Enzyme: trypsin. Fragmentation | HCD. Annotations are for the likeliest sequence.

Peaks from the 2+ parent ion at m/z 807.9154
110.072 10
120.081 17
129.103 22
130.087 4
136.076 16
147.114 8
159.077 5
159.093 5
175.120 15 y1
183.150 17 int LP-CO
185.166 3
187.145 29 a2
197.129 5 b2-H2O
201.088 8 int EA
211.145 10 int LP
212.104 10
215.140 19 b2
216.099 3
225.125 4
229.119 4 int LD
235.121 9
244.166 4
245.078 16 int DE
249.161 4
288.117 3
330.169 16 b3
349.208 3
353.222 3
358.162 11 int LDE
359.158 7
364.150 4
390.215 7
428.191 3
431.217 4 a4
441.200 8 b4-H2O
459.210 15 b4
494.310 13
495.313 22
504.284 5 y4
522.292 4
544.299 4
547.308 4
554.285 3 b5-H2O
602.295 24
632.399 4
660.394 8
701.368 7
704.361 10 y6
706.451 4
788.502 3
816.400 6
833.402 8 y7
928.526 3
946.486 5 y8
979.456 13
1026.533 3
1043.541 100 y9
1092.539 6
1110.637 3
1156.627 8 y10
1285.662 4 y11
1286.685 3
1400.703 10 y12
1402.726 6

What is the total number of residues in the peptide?
A total of 14 residues.

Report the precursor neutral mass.
Neutral mass = 2 × (m/z − 1.00728) = 1613.816 Da.

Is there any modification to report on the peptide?
No, there is none to report.

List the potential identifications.
TLDELPLEAETVER (confidence 0.95)

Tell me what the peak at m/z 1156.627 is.
At m/z 1156.627: y10, corresponding to the last 10 residues (LPLEAETVER), charge 1+.

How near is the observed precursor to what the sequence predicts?
Calculated m/z 807.9147 implies an error of +0.9 ppm.

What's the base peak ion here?
m/z 1043.541 is assigned as y9, that is, the last 9 residues (PLEAETVER), charge 1+.